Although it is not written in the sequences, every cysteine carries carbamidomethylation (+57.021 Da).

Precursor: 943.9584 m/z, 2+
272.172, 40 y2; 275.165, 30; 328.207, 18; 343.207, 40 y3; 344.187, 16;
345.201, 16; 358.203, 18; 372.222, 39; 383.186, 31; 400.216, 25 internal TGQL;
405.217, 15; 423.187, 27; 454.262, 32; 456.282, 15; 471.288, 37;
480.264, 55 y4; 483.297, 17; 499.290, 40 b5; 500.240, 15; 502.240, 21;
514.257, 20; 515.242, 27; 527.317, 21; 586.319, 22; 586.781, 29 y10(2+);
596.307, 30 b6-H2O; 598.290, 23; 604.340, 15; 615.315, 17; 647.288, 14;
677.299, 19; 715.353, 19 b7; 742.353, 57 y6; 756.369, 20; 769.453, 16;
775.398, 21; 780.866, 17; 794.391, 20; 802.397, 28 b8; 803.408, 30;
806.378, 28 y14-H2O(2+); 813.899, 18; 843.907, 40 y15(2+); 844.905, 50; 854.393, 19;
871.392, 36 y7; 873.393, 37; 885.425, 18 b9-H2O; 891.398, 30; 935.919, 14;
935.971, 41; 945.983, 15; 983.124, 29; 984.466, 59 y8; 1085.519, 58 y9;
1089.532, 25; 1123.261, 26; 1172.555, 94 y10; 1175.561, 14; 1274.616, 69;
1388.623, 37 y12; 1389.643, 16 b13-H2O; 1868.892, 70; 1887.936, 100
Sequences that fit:
1. VTGQLDTSTLEMMHAPR, 99%
Monoisotopic mass: 1885.9026 Da
Mass error: -0.2 ppm
Share of listed intensity explained: 38%
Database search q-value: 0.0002
Protein: Macrophage metalloelastase (MMP12, P39900)
Species: Homo sapiens
Measured neutral mass: 1885.902 Da

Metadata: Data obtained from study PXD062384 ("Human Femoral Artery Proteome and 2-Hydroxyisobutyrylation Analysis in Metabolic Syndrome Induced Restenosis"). Organism: Homo sapiens. Proteolytic enzyme: trypsin. Instrument for these spectra: timsTOF Pro. Note that fragments of known charge are reported as if singly charged.